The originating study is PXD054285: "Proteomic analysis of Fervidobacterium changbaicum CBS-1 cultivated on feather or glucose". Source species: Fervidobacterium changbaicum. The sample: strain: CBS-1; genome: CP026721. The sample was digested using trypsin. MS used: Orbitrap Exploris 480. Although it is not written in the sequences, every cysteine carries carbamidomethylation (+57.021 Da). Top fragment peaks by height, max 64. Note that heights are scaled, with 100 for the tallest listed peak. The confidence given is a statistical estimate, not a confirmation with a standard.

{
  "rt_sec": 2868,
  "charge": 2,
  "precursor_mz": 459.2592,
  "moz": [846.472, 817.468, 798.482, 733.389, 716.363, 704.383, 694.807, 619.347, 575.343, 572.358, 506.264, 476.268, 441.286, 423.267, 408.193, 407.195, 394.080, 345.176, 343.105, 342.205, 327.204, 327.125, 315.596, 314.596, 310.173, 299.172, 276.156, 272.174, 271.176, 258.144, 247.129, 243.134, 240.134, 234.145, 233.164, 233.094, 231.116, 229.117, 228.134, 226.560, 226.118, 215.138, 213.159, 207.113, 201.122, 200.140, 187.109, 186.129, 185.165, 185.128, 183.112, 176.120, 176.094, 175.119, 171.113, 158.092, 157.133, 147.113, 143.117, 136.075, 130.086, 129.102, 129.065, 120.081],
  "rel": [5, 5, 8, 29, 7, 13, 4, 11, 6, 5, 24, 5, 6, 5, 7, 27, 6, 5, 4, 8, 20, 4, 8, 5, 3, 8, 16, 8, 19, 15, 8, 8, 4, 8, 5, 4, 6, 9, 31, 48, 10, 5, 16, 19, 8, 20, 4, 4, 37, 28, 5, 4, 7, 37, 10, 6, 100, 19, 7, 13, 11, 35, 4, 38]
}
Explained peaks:
y1-H2O	129.102
y1-NH3	130.086
y1	147.113
a2	157.133
b2	185.128
b2 iso1	186.129
y2-H2O	258.144
a3	271.176
y2	276.156
b3	299.172
y5++	310.173
int. NIV	327.204
y3	407.195
y4	506.264
y5	619.347
y6-NH3	716.363
y6	733.389
y7	846.472
Suggested sequence: ALNIVMEK
Reliability: firm, 99%
Elemental formula: C40H72N10O12S | Calculated monoisotopic mass: 916.5052 Da | Precursor mass error: -1.5 ppm | Intensity explained: 44% | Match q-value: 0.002 | Taxon: Fervidobacterium changbaicum | Observed mass: 916.504 Da | Residues whose order the peaks leave open: none